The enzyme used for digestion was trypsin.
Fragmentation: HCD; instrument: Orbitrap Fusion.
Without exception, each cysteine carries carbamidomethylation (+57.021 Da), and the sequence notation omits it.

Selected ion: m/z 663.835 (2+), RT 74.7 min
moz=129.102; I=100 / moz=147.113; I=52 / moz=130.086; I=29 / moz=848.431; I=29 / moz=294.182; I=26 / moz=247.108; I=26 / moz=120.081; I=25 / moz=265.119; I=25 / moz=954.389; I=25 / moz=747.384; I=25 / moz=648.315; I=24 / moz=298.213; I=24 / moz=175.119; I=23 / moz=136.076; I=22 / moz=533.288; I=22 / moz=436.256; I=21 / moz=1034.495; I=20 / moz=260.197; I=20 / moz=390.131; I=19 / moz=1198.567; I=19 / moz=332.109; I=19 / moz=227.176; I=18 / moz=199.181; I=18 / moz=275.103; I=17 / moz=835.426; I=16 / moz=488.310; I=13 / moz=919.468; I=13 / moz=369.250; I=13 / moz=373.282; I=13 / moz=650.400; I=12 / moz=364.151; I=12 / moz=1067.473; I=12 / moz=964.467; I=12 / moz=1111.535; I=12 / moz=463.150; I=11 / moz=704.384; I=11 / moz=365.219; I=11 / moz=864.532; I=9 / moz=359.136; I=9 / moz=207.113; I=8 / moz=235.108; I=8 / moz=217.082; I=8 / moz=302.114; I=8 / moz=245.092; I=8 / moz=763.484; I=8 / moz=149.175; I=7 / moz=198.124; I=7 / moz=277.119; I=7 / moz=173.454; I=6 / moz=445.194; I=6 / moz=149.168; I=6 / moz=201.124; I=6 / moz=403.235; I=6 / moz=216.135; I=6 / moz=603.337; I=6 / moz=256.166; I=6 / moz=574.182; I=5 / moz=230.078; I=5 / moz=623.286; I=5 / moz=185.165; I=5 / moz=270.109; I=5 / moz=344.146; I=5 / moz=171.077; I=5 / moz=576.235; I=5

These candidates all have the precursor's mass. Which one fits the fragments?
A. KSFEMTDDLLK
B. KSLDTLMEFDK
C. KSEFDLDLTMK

KSFEMTDDLLK, listed as A.

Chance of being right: 99%
Marked peaks:
- y1, 147.113
- y2, 260.197
- y3, 373.282
- y4, 488.310
- y5, 603.337
- y6, 704.384
- y7, 835.426
- y8, 964.467
- y9, 1111.535
- y10, 1198.567
- b2, 216.135
- b5, 623.286
- b8, 954.389
- b9, 1067.473
- y1-18, 129.102
- y1-17, 130.086
- b2-18, 198.124
- internal TDD, 332.109
- internal DDL, 344.146
- internal SFE, 364.151
- internal TDDL, 445.194
- internal MTDD, 463.150
- immonium F, 120.081